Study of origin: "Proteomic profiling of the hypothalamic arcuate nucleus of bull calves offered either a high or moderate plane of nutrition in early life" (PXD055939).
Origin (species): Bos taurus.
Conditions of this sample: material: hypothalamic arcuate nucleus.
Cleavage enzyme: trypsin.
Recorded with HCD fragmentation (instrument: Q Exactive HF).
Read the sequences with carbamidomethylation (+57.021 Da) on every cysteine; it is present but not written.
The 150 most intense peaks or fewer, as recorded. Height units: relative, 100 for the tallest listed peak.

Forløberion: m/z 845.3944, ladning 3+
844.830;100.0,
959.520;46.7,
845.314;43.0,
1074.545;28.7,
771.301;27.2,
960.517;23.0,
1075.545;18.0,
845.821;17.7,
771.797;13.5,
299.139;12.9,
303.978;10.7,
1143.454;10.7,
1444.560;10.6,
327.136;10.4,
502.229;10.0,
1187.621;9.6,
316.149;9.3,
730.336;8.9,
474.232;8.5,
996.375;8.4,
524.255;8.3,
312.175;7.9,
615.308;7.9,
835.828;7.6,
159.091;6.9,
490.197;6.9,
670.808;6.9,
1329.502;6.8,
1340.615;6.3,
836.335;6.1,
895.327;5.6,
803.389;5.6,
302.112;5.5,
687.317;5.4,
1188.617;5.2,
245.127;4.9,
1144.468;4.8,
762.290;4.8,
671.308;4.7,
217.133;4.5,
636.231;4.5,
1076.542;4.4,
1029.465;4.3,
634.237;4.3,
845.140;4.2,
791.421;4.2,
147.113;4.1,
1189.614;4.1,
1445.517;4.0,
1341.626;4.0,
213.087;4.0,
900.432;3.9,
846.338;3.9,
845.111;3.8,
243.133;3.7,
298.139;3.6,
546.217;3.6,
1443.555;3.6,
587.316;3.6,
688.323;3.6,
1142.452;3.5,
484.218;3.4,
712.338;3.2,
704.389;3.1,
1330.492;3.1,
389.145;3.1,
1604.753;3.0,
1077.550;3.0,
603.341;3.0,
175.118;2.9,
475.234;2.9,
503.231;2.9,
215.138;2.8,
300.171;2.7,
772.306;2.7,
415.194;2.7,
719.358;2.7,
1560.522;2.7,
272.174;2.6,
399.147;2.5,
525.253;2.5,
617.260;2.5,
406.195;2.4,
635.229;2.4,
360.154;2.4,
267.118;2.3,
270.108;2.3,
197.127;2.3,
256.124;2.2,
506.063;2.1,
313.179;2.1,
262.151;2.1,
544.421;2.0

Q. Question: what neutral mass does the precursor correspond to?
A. 2533.161 Da, calculated as (m/z − 1.00728) × 3.

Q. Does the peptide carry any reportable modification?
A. No, there is none to report.

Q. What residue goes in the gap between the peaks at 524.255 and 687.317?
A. With a residue mass of 163.063, tyrosine (Y) matches the gap of 163.062.

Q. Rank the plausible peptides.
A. YYYVQNVYTPVDENVYPDHR [99%]

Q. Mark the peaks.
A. 175.118: y1, 299.139: a2, 312.175: y2, 313.179: y2 13C, 327.136: b2, 490.197: b3, 524.255: y4, 670.808: y11 2+, 671.308: y11 2+ 13C, 687.317: y5, 688.323: y5 13C, 712.338: y12-H2O 2+, 900.432: y7, 1029.465: y8, 1340.615: y11, 1341.626: y11 13C, 1604.753: y13

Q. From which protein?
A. Paternally expressed 10 (PEG10, A0AAA9TQR4), residues 587 to 606.

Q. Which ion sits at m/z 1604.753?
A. At m/z 1604.753 the ion is y13, which denotes the last 13 residues (YTPVDENVYPDHR), charge 1+.

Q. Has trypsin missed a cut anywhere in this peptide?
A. None.